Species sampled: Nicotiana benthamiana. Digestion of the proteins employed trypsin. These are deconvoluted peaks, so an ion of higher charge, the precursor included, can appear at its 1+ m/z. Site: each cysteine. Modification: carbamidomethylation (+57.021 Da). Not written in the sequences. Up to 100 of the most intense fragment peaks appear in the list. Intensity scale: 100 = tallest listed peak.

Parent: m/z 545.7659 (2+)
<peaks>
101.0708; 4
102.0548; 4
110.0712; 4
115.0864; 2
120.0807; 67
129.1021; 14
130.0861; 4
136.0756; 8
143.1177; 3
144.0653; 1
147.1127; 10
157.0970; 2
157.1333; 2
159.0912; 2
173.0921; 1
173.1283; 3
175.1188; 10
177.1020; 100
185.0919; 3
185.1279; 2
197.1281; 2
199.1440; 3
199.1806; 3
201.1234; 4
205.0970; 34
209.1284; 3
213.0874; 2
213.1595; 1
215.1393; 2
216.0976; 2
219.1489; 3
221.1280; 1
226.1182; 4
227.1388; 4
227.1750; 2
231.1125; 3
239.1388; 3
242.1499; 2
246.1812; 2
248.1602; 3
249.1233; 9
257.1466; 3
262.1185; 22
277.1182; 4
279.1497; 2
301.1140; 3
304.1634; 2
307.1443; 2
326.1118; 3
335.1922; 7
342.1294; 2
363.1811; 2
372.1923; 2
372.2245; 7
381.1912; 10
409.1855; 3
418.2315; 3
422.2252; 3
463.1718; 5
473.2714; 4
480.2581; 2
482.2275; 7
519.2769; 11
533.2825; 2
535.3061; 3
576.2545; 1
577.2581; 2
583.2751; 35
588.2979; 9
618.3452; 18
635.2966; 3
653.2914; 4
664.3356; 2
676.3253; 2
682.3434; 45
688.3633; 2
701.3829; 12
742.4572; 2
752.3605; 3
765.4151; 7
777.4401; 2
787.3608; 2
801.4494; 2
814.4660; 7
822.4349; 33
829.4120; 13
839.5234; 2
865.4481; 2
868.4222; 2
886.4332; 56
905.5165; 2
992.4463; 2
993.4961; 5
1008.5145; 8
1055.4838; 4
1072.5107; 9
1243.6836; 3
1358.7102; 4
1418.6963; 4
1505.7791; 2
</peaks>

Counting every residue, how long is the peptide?
The peptide is 10 residues long.

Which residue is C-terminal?
K (lysine).

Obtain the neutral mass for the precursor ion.
Subtract 1.00728 from the m/z and multiply the result by 2: 1089.517 Da.

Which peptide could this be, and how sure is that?
GFGFVTM(ox)STK
ID confidence: 99%

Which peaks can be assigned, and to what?
177.10 (a2); 120.08 (imm(F)); 886.43 (y8); 682.34 (y6); 583.28 (y5); 205.10 (b2); 822.43 (y8-CH4SO); 262.12 (b3); 618.35 (y6-CH4SO); 129.10 (y1-H2O); 829.41 (y7); 519.28 (y5-CH4SO); 147.11 (y1); 381.19 (a4); 335.19 (y3); 765.42 (y7-CH4SO); 482.23 (y4); 130.09 (y1-NH3); 201.12 (int(VT)); 173.13 (int(VT-CO)); 418.23 (y4-CH4SO); 248.16 (y2); 409.19 (b4); 868.42 (y8-H2O); 304.16 (int(GFV)); 664.34 (y6-H2O)

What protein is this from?
29 kDa ribonucleoprotein B, chloroplastic (Q08937, Nicotiana sylvestris), residues 129 to 138 (not unique: other genes encoding it, 3).

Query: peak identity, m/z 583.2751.
mz=583.2751; ion=y5; description=the last 5 residues (TMSTK), charge 1+

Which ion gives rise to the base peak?
m/z 177.1020 represents a2, namely the first 2 residues (GF), charge 1+, minus CO.

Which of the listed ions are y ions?
y1, y2, y3, y4, y5, y6, y7 and y8.